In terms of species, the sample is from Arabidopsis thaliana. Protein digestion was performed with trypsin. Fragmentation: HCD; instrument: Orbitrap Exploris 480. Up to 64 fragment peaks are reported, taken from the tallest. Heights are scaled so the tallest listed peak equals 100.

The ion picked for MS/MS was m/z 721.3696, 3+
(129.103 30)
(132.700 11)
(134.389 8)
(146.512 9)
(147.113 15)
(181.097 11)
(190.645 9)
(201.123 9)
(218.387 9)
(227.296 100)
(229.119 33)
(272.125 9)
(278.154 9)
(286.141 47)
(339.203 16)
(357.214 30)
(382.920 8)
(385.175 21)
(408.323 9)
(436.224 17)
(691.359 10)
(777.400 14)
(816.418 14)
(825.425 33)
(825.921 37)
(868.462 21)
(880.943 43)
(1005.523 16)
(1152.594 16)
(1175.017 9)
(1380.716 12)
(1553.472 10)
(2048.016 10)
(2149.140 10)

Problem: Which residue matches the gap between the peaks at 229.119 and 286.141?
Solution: The peaks are 57.022 apart, matching glycine (G) with residue mass 57.021.

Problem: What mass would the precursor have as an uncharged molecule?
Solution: 2161.087 Da, from (m/z − 1.00728) × 3.

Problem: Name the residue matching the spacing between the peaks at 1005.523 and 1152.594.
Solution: The two peaks differ by 147.071; this matches phenylalanine (F), residue mass 147.068.

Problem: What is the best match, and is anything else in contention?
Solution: LDGVQPTADIFHSFVVGTMK, high

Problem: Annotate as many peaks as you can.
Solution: [(129.103, "y1-H2O"), (147.113, "y1"), (181.097, "y3-H2O++"), (201.123, "a2"), (229.119, "b2"), (272.125, "internal-DGV"), (278.154, "y2"), (286.141, "b3"), (357.214, "internal-VVGT"), (385.175, "internal-PTAD"), (436.224, "y4"), (816.418, "y15-H2O++"), (825.425, "y15++"), (825.921, "y15++ 13C"), (868.462, "y8"), (880.943, "y16-NH3++"), (1005.523, "y9"), (1152.594, "y10"), (1380.716, "y12")]

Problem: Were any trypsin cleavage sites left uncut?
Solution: No, none.